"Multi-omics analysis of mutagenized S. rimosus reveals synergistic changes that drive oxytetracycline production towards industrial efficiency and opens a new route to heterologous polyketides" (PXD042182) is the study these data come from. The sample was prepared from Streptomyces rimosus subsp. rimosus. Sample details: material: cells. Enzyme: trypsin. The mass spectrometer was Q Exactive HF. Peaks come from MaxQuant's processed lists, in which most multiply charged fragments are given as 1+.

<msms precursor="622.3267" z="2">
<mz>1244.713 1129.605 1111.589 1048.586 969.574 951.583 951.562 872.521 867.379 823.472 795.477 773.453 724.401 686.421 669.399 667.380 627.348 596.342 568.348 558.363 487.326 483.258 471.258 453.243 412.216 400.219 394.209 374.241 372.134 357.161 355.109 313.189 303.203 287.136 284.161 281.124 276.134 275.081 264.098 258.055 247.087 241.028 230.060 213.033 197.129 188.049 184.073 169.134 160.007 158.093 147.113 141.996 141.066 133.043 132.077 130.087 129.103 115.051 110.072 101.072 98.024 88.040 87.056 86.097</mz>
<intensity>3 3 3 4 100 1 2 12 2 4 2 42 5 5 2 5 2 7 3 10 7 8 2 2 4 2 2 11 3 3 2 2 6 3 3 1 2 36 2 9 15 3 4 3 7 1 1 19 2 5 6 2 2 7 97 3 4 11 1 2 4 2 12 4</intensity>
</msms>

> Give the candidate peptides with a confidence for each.
1. NC[Carbamidomethyl]PVSQALAGVK [confident]

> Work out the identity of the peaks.
L/I immonium 86.097
a1 87.056
Q immonium 101.072
y1-H2O 129.103
y1-NH3 130.087
C(cam) immonium 133.043
y1 147.113
int(PV-CO) 169.134
int(PV) 197.129
a2 247.087
b2-NH3 258.055
b2 275.081
int(PVS) 284.161
int(SQA) 287.136
y3 303.203
int(QAL) 313.189
b3-NH3 355.109
int(C[Carbamidomethyl]PV) 357.161
b3 372.134
y4 374.241
int(SQAL) 400.219
int(PVSQA) 483.258
y5 487.326
y6 558.363
int(PVSQAL) 596.342
y7-NH3 669.399
y7 686.421
y8 773.453
y9 872.521
y10-H2O 951.562
y10 969.574
y11-H2O 1111.589
y11 1129.605